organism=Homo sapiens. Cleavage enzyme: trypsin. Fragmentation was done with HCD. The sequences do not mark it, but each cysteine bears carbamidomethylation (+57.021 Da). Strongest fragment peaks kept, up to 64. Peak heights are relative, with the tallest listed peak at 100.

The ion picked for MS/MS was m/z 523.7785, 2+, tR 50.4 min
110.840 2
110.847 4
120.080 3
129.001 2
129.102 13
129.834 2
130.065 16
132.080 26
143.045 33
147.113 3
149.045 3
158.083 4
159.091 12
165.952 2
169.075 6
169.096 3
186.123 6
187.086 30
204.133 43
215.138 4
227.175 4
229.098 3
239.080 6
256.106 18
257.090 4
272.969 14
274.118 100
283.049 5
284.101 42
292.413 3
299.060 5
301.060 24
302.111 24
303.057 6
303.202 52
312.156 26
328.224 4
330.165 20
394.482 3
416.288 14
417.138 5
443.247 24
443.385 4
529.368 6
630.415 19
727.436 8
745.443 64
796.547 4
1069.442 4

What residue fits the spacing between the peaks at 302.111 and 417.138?
Observed difference: 115.027. Matching residue: asparagine (N) with deamidation. Residue mass: 115.027.

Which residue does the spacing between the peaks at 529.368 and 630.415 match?
Delta = 101.047; match: threonine (T) (residue mass 101.048).

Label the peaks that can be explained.
274.118 a2; 745.443 y7; 303.202 y3; 204.133 y2; 284.101 b2-18; 312.156 int. N(deam)TL-18; 443.247 int. N(deam)TLI; 302.111 b2; 330.165 int. N(deam)TL; 630.415 y6; 416.288 y4; 129.102 y1-18; 159.091 immonium W; 727.436 y7-18; 186.123 y2-18; 529.368 y5; 417.138 b3; 215.138 int. TL; 328.224 int. TLI; 227.175 int. LI; 147.113 y1

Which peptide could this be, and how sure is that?
DWN(deam)TLIVGK
Probability: 99%

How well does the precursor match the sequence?
The error is -1.9 ppm, given a calculated m/z of 523.7795.

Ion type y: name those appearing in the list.
y1, y2, y3, y4, y5, y6 and y7.